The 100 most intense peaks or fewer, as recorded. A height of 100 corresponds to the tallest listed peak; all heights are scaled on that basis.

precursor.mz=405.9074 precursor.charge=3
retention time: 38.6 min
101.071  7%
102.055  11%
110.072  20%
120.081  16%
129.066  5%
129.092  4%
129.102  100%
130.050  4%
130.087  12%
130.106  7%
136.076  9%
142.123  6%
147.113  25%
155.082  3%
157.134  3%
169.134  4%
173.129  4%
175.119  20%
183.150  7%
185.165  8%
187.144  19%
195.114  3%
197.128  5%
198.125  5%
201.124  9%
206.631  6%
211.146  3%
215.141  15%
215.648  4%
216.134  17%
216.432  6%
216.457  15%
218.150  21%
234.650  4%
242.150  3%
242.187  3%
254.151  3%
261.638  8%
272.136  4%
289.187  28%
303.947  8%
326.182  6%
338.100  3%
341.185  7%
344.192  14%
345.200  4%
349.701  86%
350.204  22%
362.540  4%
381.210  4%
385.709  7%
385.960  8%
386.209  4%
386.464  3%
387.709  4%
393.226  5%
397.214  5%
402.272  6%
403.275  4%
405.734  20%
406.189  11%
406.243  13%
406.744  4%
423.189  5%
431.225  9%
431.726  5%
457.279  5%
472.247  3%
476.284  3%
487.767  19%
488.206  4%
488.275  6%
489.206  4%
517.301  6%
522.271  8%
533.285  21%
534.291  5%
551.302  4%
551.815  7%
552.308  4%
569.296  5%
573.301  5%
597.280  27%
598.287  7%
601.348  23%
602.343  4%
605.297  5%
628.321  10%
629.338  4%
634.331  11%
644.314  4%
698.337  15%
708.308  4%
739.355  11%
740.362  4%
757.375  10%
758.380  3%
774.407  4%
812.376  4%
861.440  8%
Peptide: LKLSNDEIKR
Posterior probability: 90%
PTMs: none | Chemical formula: C52H94N16O17 | Calculated mass: 1214.6983 Da | Share of listed intensity explained: 10% | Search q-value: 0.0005 | Protein: Disheveled-associated activator of morphogenesis 1 (Daam1, Q8BPM0) | Location: 702-711 | Stretches of unproven order: N5-K9
Peak labels: 102.06 imm(E), 169.13 b3-H2O++, 175.12 y1, 242.19 b2, 387.71 y6++, 431.23 y7++, 431.73 y7++ M+1, 487.77 y8++, 551.82 y9++, 774.41 y6, 861.44 y7

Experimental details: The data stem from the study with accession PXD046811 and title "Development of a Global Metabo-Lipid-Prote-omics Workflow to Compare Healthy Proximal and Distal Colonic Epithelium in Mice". The sample comes from Mus musculus. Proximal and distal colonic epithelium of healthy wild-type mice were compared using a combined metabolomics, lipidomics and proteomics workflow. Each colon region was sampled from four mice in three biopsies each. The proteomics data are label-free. Sample details: genotype: wild type; health: healthy. The digesting enzyme was trypsin. Fragmentation: HCD; instrument: Q Exactive HF-X.